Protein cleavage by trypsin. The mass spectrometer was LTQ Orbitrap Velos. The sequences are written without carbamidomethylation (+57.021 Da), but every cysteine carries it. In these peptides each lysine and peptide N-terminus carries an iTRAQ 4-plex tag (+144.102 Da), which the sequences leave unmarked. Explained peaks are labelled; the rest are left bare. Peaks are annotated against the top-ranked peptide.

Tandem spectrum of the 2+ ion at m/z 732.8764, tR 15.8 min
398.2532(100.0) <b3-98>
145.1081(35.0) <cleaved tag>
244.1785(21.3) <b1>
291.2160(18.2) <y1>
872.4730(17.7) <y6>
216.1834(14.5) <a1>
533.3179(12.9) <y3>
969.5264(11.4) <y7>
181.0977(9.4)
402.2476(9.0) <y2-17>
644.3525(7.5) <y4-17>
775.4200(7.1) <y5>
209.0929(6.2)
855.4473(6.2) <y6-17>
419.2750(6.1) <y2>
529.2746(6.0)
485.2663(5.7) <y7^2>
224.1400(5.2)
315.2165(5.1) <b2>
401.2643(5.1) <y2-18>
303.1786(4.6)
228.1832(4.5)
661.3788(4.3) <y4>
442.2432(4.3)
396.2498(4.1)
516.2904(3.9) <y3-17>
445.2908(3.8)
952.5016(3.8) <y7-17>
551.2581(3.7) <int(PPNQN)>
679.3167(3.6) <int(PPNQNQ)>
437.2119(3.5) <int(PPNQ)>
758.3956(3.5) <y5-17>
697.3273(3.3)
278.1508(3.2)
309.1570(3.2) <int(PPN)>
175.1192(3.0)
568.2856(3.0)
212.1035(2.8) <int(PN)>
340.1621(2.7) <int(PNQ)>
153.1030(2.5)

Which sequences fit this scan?
VAT[Phospho]PPNQNQK
Est. probability: 99%

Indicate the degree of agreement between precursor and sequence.
The expected m/z is 732.8761, making the error +0.4 ppm.

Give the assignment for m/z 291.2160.
The peak at m/z 291.2160 comes from y1, that is, the last residue (K), charge 1+.